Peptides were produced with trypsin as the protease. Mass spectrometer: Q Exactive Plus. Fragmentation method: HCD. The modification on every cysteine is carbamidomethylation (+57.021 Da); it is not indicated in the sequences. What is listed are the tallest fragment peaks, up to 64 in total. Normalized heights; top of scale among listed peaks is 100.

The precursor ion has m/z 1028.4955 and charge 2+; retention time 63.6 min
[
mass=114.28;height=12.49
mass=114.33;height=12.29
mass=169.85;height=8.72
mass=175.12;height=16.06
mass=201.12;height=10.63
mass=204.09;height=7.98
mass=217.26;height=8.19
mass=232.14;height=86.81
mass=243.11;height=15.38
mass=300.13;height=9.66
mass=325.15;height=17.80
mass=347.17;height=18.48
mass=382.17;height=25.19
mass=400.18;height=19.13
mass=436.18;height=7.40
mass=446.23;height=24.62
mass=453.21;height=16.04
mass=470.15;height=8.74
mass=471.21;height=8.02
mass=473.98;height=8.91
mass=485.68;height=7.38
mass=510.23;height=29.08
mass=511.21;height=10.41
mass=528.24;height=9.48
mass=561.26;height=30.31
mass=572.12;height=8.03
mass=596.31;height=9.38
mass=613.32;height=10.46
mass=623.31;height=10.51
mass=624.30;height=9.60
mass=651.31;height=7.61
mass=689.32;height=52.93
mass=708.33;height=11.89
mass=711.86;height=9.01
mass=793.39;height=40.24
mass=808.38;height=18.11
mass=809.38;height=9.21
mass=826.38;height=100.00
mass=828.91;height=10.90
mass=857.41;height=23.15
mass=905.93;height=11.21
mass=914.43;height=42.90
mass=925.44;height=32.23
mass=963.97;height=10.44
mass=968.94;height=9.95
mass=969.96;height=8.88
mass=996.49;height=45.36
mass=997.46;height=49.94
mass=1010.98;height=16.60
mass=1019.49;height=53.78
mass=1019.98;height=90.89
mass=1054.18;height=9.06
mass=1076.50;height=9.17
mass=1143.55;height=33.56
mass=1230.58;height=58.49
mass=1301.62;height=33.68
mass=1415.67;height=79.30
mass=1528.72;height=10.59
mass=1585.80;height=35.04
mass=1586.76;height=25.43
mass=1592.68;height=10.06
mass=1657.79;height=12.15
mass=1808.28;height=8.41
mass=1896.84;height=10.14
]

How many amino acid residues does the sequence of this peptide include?
Residue count: 20.

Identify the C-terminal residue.
Arginine, symbol R.

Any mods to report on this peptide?
No, none.

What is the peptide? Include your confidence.
EVNGAGINASFAVHQDVDGR (prob. 0.99)

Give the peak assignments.
826.38: y7
1019.98: p-NH3 2+
232.14: y2
1415.67: y13
1230.58: y11
1019.49: p-H2O 2+
689.32: y6
996.49: y9
914.43: y18 2+
793.39: y15 2+
1301.62: y12
1143.55: y10
925.44: y8
561.26: y5
510.23: b6-H2O
382.17: b4-H2O
446.23: y4
857.41: y17 2+
400.18: b4
347.17: y3
808.38: b9-H2O
325.15: b3-H2O
175.12: y1
453.21: b5-H2O
243.11: internal NGA
708.33: y13 2+
905.93: y18-NH3 2+
828.91: y16 2+
201.12: a2
623.31: b7-H2O
963.97: y19 2+
511.21: b6-NH3
300.13: internal NGAG
624.30: b7-NH3
528.24: b6
809.38: b9-NH3
471.21: b5
651.31: y12 2+